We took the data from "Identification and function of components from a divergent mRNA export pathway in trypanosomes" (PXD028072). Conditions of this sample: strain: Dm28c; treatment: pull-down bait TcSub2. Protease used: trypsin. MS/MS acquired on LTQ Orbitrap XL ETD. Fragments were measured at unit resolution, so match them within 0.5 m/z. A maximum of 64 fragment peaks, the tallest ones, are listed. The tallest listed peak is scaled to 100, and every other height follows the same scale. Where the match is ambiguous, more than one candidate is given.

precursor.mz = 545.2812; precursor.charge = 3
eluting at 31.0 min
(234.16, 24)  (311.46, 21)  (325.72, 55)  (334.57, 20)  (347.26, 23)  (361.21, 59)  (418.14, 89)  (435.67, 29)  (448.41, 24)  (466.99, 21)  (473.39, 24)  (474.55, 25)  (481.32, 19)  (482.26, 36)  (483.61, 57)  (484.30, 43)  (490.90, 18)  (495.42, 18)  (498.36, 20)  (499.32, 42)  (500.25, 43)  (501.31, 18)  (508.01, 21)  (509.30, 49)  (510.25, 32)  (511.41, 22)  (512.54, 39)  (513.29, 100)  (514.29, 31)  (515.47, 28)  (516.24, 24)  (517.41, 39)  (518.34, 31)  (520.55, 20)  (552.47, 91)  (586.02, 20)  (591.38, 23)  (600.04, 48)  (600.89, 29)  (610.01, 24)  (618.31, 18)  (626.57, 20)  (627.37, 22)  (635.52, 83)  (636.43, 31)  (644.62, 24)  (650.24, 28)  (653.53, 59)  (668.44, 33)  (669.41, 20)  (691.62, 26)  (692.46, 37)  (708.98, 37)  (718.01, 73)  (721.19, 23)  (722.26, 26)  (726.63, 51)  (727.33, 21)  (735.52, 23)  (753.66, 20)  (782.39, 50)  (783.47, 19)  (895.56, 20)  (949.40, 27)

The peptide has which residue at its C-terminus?
K = lysine.

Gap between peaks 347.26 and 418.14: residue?
The gap equals 70.88 and corresponds to alanine (A), which has a residue mass of 71.04.

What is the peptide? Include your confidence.
QAESDHAINHLAISK
Assignment confidence: 99%

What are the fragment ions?
m/z 234.16: y2
m/z 334.57: b6^2 or y6^2
m/z 347.26: y3
m/z 418.14: y4
m/z 448.41: y8^2
m/z 483.61: b9^2 or y9^2
m/z 552.47: y10^2 or b10^2
m/z 610.01: y11^2
m/z 644.62: b12^2 or y12-H2O^2
m/z 650.24: b6-H2O or y6-H2O
m/z 653.53: y12^2
m/z 668.44: y6
m/z 718.01: y13^2
m/z 735.52: b14-H2O^2
m/z 753.66: y14^2
m/z 782.39: y7
m/z 783.47: y7+i
m/z 895.56: y8